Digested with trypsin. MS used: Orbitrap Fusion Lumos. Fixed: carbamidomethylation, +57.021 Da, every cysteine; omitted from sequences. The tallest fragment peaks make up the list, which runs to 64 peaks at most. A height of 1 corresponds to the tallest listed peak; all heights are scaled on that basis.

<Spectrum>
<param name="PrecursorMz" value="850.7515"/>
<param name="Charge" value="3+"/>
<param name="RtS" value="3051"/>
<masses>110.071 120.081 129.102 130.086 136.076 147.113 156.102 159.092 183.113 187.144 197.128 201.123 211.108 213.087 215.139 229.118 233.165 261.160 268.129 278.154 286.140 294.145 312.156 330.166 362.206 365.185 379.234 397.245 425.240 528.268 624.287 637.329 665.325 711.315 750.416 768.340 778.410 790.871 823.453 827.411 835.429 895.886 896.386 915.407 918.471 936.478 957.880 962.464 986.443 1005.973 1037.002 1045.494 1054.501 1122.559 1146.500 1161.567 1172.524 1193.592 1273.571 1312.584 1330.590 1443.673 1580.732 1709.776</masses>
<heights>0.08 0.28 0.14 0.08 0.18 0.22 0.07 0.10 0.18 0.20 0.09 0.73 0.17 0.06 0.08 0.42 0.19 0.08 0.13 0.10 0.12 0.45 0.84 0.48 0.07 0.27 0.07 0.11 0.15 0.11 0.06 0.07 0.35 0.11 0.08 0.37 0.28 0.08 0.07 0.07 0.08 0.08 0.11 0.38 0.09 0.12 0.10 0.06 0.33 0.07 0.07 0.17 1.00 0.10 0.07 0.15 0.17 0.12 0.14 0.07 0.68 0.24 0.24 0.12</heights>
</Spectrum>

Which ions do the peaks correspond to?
[(147.11, "y1"), (278.15, "y2"), (365.19, "y3"), (624.29, "y5"), (711.32, "y6"), (768.34, "y7"), (915.41, "y8"), (986.44, "y9"), (1172.52, "y10"), (1273.57, "y11"), (1330.59, "y12"), (1443.67, "y13"), (1580.73, "y14"), (790.87, "y14^2+"), (1709.78, "y15"), (962.46, "y17^2+"), (1005.97, "y18^2+"), (1054.50, "y19^2+"), (1161.57, "y21^2+"), (229.12, "b2"), (330.17, "b3"), (129.10, "y1-H2O"), (130.09, "y1-NH3"), (1312.58, "y12-H2O"), (1045.49, "y19-H2O^2+"), (211.11, "b2-H2O"), (312.16, "b3-H2O"), (425.24, "b4-H2O"), (823.45, "b8-H2O"), (201.12, "a2"), (187.14, "int TL-CO"), (197.13, "int TL-H2O"), (215.14, "int TL"), (268.13, "int PST-H2O"), (286.14, "int PST"), (528.27, "int PSTIE"), (665.33, "int PSTIEH"), (110.07, "imm(H)"), (120.08, "imm(F)"), (159.09, "imm(W)")]

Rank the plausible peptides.
EVTLPSTIEHIGTWAFGSCVSMK
Probability: 99%

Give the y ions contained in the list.
y1, y2, y3, y5, y6, y7, y8, y9, y10, y11, y12, y13, y14, y15, y17, y18, y19 and y21.

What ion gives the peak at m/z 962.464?
The ion y17^2+ accounts for m/z 962.464: the last 17 residues (TIEHIGTWAFGSCVSMK), charge 2+.

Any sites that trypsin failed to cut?
None were missed.